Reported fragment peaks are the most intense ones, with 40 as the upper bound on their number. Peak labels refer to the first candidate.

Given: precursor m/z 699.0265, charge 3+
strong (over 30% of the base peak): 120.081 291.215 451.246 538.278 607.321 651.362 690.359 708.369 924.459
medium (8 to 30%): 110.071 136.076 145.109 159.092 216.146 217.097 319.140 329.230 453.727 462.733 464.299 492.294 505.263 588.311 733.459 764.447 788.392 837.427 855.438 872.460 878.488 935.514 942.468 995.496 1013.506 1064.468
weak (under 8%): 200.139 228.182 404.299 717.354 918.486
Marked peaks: y1 (291.215), y2 (451.246), y3 (538.278), y4 (651.362), y5 (764.447), y6 (878.488), y7 (935.514), b1 (216.146), b2 (329.230), b3 (492.294), b4 (607.321), b5 (708.369), b6 (855.438), b7 (942.468), b8 (1013.506), y7-17 (918.486), b5-18 (690.359), b6-18 (837.427), b7-18 (924.459), b8-18 (995.496), a3 (464.299), internal-FGN (319.140), immonium F (120.081), immonium Y (136.076), cleaved tag (145.109)
Call: (+144.10)-ALYDTFSAFGNILSC(+57.02)K(+144.10)
Assignment confidence: 0.99
Alternative assignments: none
Chemical formula: C90[13C]6H147N21[15N]2O27S
Calculated monoisotopic mass: 2094.0699 Da
Precursor error: -5.9 ppm
Bonds covered: 15 of 15
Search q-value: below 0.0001
Measured neutral mass: 2094.058 Da
Stretches of unproven order: none

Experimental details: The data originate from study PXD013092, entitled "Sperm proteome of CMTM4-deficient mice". The biological source of the sample is Mus musculus. Recorded for this sample: material: sperm; itraq mix: Cmtm4 knockout and wild type. Protease used: trypsin. MS used: Q Exactive.